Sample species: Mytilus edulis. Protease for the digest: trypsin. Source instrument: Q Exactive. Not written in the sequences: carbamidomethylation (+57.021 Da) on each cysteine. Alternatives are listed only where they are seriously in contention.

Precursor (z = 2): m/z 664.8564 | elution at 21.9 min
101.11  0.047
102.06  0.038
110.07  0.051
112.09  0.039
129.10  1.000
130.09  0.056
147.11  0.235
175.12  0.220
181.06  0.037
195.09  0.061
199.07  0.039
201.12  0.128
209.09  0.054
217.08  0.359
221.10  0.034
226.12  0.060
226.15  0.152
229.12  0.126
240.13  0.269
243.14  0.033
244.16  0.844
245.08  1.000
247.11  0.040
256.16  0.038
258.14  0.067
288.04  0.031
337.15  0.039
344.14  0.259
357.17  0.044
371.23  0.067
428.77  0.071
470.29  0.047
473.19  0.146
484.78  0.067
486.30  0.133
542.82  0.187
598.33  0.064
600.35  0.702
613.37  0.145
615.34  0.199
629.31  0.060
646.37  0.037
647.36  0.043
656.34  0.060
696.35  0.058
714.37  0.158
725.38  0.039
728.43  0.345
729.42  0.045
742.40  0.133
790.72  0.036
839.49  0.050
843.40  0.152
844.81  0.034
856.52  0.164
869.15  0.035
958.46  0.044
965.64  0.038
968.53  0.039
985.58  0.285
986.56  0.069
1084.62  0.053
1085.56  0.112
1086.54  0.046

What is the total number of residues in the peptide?
11 residues.

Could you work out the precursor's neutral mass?
1327.698 Da, the result of (m/z minus 1.00728) times 2.

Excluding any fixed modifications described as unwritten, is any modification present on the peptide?
Nope.

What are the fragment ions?
Imm-K 101.11, Imm-E 102.06, y1-H2O 129.10, y1-NH3 130.09, y1 147.11, internal-EV-CO 201.12, a2 217.08, y2-H2O 226.15, internal-EV 229.12, internal-EK-H2O 240.13, internal-NK 243.14, y2 244.16, b2 245.08, internal-EK 258.14, b3 344.14, internal-IEN 357.17, internal-EKI 371.23, y7²⁺ 428.77, internal-VEKI 470.29, b4 473.19, y8-NH3²⁺ 484.78, y4 486.30, y9²⁺ 542.82, y5 615.34, precursor-NH3²⁺ 656.34, b6-H2O 696.35, b6 714.37, y6 728.43, y7-NH3 839.49, b7 843.40, y7 856.52, y8-NH3 968.53, y8 985.58, y9 1084.62

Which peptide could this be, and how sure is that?
- DEVEKIENKPK (prob. 0.99)

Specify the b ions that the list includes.
b2, b3, b4, b6 and b7.

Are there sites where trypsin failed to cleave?
1 found, after K5.